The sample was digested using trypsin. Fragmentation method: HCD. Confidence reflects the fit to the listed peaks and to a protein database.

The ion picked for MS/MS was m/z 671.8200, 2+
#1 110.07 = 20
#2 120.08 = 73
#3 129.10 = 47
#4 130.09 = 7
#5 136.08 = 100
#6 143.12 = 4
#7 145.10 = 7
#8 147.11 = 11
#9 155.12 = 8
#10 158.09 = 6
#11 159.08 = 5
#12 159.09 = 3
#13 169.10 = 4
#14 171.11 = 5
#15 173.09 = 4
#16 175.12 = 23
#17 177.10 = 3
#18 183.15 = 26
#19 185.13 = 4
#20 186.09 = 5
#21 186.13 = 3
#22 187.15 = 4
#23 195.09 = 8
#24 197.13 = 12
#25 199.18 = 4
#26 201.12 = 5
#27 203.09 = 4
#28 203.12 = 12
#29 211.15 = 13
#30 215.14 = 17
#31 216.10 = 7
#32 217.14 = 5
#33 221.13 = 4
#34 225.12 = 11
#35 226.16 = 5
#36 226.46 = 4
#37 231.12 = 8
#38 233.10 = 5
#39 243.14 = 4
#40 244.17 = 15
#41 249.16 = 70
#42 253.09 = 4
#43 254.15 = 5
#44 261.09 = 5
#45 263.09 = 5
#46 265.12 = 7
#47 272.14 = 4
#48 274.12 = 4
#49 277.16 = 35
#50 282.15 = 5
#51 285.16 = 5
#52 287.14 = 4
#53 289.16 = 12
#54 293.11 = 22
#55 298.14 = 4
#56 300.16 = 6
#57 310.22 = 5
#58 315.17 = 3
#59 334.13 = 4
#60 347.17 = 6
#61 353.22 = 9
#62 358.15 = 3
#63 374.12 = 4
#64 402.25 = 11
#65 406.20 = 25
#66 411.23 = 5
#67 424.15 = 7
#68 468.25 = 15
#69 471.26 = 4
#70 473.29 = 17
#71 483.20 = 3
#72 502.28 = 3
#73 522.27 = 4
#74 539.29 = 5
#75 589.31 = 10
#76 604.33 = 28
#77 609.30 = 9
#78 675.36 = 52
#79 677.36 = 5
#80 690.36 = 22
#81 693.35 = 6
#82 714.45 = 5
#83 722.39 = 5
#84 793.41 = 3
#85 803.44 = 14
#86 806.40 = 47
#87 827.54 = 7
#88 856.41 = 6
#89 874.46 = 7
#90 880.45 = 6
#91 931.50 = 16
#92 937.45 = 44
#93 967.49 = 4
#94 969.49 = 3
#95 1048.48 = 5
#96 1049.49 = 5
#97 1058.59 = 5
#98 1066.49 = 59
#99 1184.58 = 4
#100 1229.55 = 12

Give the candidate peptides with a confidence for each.
IYEMMAMALGGR
Assignment confidence: 99%

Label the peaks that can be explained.
175.12	y1
289.16	y3
402.25	y4
473.29	y5
604.33	y6
675.36	y7
806.40	y8
937.45	y9
1066.49	y10
1229.55	y11
277.16	b2
406.20	b3
158.09	y1-NH3
272.14	y3-NH3
1048.48	y10-H2O
249.16	a2
143.12	internal LG-CO
171.11	internal LG
185.13	internal AL
203.09	internal MA
233.10	internal EM-CO
261.09	internal EM
263.09	internal MM
265.12	internal YE-CO
274.12	internal AMA
293.11	internal YE
334.13	internal MMA
424.15	internal YEM
136.08	immonium Y
1049.49	y10-H2O isotope

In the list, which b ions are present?
b2 and b3.

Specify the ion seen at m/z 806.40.
The signal at m/z 806.40 is annotated y8: the last 8 residues (MAMALGGR), charge 1+.